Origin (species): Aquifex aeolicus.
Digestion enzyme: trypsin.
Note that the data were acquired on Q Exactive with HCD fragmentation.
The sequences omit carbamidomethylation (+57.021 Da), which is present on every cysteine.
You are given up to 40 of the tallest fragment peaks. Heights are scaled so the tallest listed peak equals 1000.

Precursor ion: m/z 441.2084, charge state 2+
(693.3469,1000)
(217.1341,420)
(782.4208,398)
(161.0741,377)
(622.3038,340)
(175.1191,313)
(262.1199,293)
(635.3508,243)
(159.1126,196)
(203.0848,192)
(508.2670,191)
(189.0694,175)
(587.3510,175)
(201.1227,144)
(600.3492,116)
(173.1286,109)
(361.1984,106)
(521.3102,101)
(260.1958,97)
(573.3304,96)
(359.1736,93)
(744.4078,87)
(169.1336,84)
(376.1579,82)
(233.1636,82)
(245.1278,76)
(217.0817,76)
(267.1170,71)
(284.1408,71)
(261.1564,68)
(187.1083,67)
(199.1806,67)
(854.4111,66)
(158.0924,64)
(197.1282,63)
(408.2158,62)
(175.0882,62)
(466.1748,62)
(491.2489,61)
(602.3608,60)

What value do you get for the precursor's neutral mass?
880.402 Da, i.e. (m/z − 1.00728) × 2.

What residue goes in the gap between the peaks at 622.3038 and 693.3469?
For a gap of 71.0431, the match is alanine (A), with residue mass 71.0371.

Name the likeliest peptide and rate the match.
{"GMANFWR": 0.99}

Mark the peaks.
693.3469 y5, 161.0741 a2, 622.3038 y4, 175.1191 y1, 262.1199 internal NF, 203.0848 internal MA, 508.2670 y3, 189.0694 b2, 361.1984 y2, 158.0924 y1-NH3, 175.0882 internal MA-CO

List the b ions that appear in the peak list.
b2.

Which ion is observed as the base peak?
m/z 693.3469, ion y5, the last 5 residues (ANFWR), charge 1+.

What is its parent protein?
CC-adding tRNA nucleotidyltransferase (aq_2158, O67911), residues 396 to 402.

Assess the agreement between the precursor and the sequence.
m/z (calc) = 441.2080; error = +1.0 ppm.